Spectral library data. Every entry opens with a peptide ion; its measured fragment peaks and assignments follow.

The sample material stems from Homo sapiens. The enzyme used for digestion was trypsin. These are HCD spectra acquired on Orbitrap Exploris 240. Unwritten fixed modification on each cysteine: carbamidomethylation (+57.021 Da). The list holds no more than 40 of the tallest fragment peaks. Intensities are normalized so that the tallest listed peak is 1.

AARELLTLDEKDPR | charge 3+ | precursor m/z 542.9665
112.087|0.03 (imm. R-NH3)
120.081|0.05
129.102|0.28
136.076|0.06
147.112|0.04
162.692|0.04
175.119|0.22 (y1)
187.144|0.04
199.107|0.03
229.119|0.03 (int LD)
240.134|0.03
244.128|0.05 (int KD)
249.051|0.03
254.162|0.03 (y2-H2O)
255.145|0.04 (y2-NH3)
257.161|0.06
272.171|1.00 (y2)
301.059|0.04
302.060|0.04
303.057|0.05
355.160|0.05 (int DEK-H2O)
373.172|0.06 (int DEK)
513.310|0.03 (a5)
525.750|0.04
541.303|0.06 (b5)
650.802|0.04
654.388|0.09 (b6)
669.352|0.04 (b12-H2O++)
669.851|0.05 (b12-NH3++)
678.360|0.20 (b12++)
737.423|0.05 (b7-H2O)
755.439|0.10 (b7)
757.447|0.03
759.360|0.06 (y6)
840.527|0.04 (a8)
868.522|0.06 (b8)
983.555|0.17 (b9)
1112.581|0.06 (b10)
1113.597|0.06
1561.414|0.03
Estimated confidence: confident

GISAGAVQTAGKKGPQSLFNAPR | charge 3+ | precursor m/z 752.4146
129.102|1.00
136.075|0.14
143.118|0.81 (a2)
147.112|0.13
157.133|0.23
171.112|0.28 (b2)
173.128|0.44 (int IS-CO)
175.118|0.23 (y1)
185.128|0.22
201.123|0.30 (int IS)
240.134|0.55 (b3-H2O)
244.165|0.38
258.144|0.22 (b3)
287.135|0.15 (int SAGA)
311.170|0.13 (b4-H2O)
357.249|0.16
358.252|0.19
457.244|0.13 (b6)
596.302|0.17
695.707|0.17 (y21+++)
700.392|0.13 (y13++)
735.910|0.17 (y14++)
744.368|0.13
786.437|0.28 (y15++)
786.935|0.34 (y15++ isotope)
818.418|0.18
841.953|0.34 (y16-NH3++)
850.464|0.29 (y16++)
876.410|0.17
876.900|0.13
900.001|0.31
932.459|0.36
964.030|0.30 (y19++)
964.530|0.45 (y19++ isotope)
999.544|0.17 (y20++)
1029.543|0.13 (y9)
1043.064|0.35 (y21++)
1063.500|0.42
1086.566|0.40 (y10)
1214.659|0.14 (y11)
Estimated confidence: confident